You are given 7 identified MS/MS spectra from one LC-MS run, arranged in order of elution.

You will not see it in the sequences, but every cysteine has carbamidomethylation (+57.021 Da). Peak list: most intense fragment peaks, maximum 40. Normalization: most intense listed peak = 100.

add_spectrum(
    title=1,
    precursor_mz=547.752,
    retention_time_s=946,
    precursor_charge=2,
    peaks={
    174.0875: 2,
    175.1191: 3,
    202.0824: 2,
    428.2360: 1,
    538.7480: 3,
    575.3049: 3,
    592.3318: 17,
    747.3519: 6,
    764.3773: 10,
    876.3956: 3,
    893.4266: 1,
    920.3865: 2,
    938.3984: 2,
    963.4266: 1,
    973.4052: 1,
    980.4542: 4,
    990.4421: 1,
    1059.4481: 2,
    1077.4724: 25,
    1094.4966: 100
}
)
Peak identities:
mz,ion
175.1191,y1 +R
592.3318,y4 +FNR
764.3773,y6 +GD
893.4266,y7 +E
980.4542,y8 +S
202.0824,b2 +NS
920.3865,b8
428.2360,y3-17
575.3049,y4-17
747.3519,y6-17
876.3956,y7-17
963.4266,y8-17
174.0875,a2
538.7480,precursor-18^2
1094.4966,precursor
Assignment: NSEGDFNRR
ID confidence: 99%
Mods: none
Chemical formula: C43H67N17O17
Backbone bonds with an ion: 5 of 8
Taxon: Plasmodium falciparum
Order taken from the database: G4-D5, F6-R8

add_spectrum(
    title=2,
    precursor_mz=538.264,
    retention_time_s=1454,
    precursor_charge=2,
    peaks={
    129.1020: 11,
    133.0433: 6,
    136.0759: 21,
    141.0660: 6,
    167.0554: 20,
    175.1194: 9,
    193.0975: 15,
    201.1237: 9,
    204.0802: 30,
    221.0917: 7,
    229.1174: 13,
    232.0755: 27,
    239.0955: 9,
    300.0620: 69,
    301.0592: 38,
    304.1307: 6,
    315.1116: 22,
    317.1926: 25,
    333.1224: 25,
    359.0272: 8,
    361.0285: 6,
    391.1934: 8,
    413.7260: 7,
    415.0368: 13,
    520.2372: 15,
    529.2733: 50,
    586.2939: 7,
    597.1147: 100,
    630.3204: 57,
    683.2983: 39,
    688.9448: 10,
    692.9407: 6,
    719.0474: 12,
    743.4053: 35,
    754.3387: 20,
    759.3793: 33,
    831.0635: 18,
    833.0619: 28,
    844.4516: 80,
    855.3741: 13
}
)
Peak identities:
mz,ion
175.1194,y1 +R
317.1926,y3 +AA
529.2733,y5 +PD
630.3204,y6 +T
743.4053,y7 +I
844.4516,y8 +T
232.0755,b2 +CA
333.1224,b3 +T
413.7260,y8-18^2
315.1116,b3-18
133.0433,a1
204.0802,a2
Assignment: CATITPDAAR
ID confidence: 99%
Mods: only the fixed ones
Chemical formula: C43H74N14O16S
Backbone bonds with an ion: 6 of 9
Taxon: Plasmodium falciparum
Order taken from the database: C1-A2, P6-D7

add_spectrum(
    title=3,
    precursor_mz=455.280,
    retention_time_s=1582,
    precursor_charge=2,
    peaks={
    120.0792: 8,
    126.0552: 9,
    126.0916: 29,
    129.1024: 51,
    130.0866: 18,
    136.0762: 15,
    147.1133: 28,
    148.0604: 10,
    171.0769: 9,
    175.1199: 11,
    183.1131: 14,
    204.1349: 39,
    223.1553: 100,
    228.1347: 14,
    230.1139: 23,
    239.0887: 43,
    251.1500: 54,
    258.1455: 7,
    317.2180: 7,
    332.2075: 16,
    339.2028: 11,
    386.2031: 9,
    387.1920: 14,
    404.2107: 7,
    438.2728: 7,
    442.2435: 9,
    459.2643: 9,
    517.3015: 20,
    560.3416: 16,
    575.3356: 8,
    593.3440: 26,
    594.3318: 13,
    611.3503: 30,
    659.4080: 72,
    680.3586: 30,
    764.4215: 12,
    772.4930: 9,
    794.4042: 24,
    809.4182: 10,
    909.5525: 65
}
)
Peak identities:
mz,ion
147.1133,y1 +K
204.1349,y2 +G
317.2180,y3 +I
560.3416,y6 +GVS
659.4080,y7 +V
772.4930,y8 +I
251.1500,b2 +HI
593.3440,b6
129.1024,y1-18
130.0866,y1-17
332.2075,b3-18
575.3356,b6-18
223.1553,a2
909.5525,precursor
258.1455,internal SIG
Assignment: HIVGVSIGK
ID confidence: 99%
Mods: none
Chemical formula: C41H72N12O11
Backbone bonds with an ion: 6 of 8
Taxon: Plasmodium falciparum
Order taken from the database: G4-S6

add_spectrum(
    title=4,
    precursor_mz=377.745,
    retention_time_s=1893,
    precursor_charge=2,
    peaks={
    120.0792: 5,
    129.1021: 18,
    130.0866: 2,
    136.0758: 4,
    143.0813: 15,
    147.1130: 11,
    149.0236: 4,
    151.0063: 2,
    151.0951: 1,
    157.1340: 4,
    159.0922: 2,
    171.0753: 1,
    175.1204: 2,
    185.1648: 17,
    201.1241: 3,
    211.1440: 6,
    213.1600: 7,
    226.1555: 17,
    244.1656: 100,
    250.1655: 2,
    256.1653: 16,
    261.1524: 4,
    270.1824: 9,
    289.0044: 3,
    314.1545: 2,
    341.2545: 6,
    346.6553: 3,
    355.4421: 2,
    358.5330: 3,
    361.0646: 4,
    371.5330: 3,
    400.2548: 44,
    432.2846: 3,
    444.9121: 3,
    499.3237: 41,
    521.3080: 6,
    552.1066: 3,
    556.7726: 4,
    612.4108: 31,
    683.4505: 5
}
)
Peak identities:
mz,ion
147.1130,y1 +K
244.1656,y2 +P
400.2548,y4 +GV
499.3237,y5 +V
250.1655,y5^2
612.4108,y6 +L
683.4505,y7 +A
143.0813,b2 +AA
256.1653,b3 +L
129.1021,y1-18
130.0866,y1-17
226.1555,y2-18
185.1648,internal LV-28
213.1600,internal LV
270.1824,internal LVG
Assignment: AALVGVPK
ID confidence: 99%
Mods: none
Chemical formula: C35H63N9O9
Backbone bonds with an ion: 6 of 7
Taxon: Plasmodium falciparum
Order taken from the database: G5-V6

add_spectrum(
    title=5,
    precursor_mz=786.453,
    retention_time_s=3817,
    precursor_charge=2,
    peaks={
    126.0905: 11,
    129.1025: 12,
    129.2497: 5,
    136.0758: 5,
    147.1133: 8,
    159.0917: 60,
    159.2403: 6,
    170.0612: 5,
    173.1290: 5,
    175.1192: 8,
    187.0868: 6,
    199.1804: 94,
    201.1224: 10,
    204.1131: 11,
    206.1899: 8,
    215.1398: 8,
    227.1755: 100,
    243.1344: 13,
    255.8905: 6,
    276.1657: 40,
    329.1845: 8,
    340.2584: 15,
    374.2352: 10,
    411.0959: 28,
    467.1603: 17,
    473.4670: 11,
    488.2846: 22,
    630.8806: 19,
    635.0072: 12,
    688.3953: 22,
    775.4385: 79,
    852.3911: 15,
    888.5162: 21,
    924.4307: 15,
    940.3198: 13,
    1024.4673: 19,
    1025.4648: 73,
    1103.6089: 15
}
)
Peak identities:
mz,ion
147.1133,y1 +K
374.2352,y3 +NI
488.2846,y4 +N
688.3953,y6 +SI
775.4385,y7 +S
888.5162,y8 +L
1103.6089,y10 +TN
227.1755,b2 +LI
340.2584,b3 +I
129.1025,y1-18
199.1804,a2
173.1290,internal LS-28
201.1224,internal LS
215.1398,internal IE-28
243.1344,internal IE
329.1845,internal TNL
Assignment: LIIETNLSSINNIK
ID confidence: 99%
Mods: none
Chemical formula: C69H122N18O23
Backbone bonds with an ion: 9 of 13
Taxon: Plasmodium falciparum
Order taken from the database: T5-N6, S9-I10, N12-I13

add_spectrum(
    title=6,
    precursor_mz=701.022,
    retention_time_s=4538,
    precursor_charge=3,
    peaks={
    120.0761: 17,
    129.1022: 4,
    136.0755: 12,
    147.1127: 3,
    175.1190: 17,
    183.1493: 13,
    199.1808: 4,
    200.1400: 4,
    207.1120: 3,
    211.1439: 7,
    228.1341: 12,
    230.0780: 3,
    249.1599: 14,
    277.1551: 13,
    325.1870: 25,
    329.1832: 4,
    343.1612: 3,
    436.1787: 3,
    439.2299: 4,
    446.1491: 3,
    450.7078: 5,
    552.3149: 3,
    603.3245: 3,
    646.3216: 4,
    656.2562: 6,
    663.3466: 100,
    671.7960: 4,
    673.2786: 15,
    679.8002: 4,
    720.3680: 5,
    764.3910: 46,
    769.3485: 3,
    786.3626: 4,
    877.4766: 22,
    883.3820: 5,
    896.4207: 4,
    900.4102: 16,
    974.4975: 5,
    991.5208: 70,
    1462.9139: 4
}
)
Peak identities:
mz,ion
175.1190,y1 +R
663.3466,y5
764.3910,y6 +T
877.4766,y7 +I
991.5208,y8 +N
228.1341,b2 +IN
343.1612,b3 +D
673.2786,b6 +SNE
786.3626,b7 +I
900.4102,b8 +N
436.1787,y3-17
646.3216,y5-17
974.4975,y8-17
656.2562,b6-17
883.3820,b8-17
200.1400,a2
183.1493,internal PL-28
211.1439,internal PL
230.0780,internal ND
249.1599,internal LY-28
277.1551,internal LY
325.1870,internal INP
329.1832,internal NIT
439.2299,internal NPLN
446.1491,internal DSNE
136.0755,Imm-Y
Assignment: INDSNEINPLNITPLYDR
ID confidence: 99%
Mods: none
Chemical formula: C91H145N25O32
Backbone bonds with an ion: 10 of 17
Taxon: Plasmodium falciparum
Order taken from the database: I1-N2, S4-E6, P9-L10, P14-D17

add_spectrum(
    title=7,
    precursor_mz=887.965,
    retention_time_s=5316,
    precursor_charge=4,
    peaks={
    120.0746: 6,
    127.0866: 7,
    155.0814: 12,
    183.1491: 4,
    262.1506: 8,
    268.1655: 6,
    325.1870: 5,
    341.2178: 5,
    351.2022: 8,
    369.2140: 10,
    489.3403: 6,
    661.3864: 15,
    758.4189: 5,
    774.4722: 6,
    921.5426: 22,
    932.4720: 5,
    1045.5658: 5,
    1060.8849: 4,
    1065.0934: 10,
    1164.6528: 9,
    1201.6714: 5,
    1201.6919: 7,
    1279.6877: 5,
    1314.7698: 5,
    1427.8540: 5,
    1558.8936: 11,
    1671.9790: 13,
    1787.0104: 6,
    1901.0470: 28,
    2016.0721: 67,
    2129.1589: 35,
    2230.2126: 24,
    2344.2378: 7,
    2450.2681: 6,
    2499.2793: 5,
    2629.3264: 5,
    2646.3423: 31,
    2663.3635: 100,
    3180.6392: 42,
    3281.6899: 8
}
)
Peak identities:
mz,ion
489.3403,y4
661.3864,y6 +GD
774.4722,y7 +I
921.5426,y8 +F
1164.6528,y11 +SGV
1279.6877,y12 +D
3180.6392,y29
1060.8849,y29^3
3281.6899,y30 +T
155.0814,b2 +GP
268.1655,b3 +L
369.2140,b4 +T
351.2022,b4-18
127.0866,a2
341.2178,a4
325.1870,internal PLN
Assignment: GPLTPLNEYILIQKDEAGDTTDSGVFIGDTLKK
ID confidence: 90%
Mods: none
Chemical formula: C158H254N38O54
Backbone bonds with an ion: 9 of 32
Taxon: Plasmodium falciparum
Order taken from the database: G1-P2, P5-T21, S23-V25, G28-D29, T30-K33

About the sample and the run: Organism of origin: Plasmodium falciparum 3D7. Saponin-lysed parasites; YnMyr-labelled proteins clicked to AzTB biotin, neutravidin-enriched, reduced, alkylated, on-bead trypsin digested, StageTip desalted; nanoLC C18 50 cm, Q Exactive DDA HCD, label-free quantification. The sample: strain: 3D7; material: schizont-stage parasites (saponin-lysed infected erythrocytes); treatment: vehicle (DMSO); time: 11 hours labelling, 34 to 45 hours post-invasion; medium: RPMI 1640 with Albumax II; extract: YnMyr-labelled proteins, neutravidin enriched. Enzymatic digestion was performed using trypsin. Run on Q Exactive.